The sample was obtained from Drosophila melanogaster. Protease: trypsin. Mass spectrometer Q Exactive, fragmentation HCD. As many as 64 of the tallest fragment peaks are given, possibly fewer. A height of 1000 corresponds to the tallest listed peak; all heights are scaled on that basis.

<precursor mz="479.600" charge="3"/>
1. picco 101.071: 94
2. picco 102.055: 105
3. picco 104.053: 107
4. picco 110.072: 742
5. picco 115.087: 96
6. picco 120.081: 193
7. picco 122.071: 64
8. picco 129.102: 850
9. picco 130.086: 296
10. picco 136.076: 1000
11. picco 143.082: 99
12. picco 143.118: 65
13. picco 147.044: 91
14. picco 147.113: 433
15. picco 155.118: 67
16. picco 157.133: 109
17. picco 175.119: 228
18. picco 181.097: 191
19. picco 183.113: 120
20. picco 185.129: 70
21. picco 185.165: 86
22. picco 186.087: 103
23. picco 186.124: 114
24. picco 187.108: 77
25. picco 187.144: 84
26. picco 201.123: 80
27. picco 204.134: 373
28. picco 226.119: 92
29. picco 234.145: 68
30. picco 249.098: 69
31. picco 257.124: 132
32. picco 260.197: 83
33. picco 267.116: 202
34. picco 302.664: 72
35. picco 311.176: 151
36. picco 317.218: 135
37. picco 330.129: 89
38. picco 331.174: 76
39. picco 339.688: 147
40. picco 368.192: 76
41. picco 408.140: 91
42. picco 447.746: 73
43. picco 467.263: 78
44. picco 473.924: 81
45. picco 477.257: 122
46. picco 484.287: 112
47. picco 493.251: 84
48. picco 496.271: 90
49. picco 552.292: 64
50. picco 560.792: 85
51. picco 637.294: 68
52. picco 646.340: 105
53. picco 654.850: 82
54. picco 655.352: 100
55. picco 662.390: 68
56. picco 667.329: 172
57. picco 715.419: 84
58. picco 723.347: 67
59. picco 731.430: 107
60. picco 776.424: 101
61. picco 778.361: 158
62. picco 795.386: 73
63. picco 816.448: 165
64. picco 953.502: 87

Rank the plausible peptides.
KANAVHGLAEEIGK
Posterior probability: 99%
Lower-ranked matches: none

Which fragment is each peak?
102.055 is imm E, 110.072 is imm H, 129.102 is y1-H2O, 130.086 is y1-NH3, 147.113 is y1, 183.113 is b2-NH3, 186.124 is y2-H2O, 187.108 is y2-NH3, 204.134 is y2, 257.124 is internal ANA, 302.664 is b6-NH3(2+), 311.176 is b6(2+), 317.218 is y3, 330.129 is internal AEE, 331.174 is b7-NH3(2+), 339.688 is b7(2+), 368.192 is b4-NH3, 467.263 is b5-NH3, 473.924 is p-NH3(3+), 477.257 is y9(2+), 484.287 is b5, 496.271 is b10(2+), 560.792 is b11(2+), 646.340 is y6, 654.850 is y13(2+), 655.352 is y13(2+) iso1, 816.448 is y8, 953.502 is y9

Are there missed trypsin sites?
Yes, 1: after K1.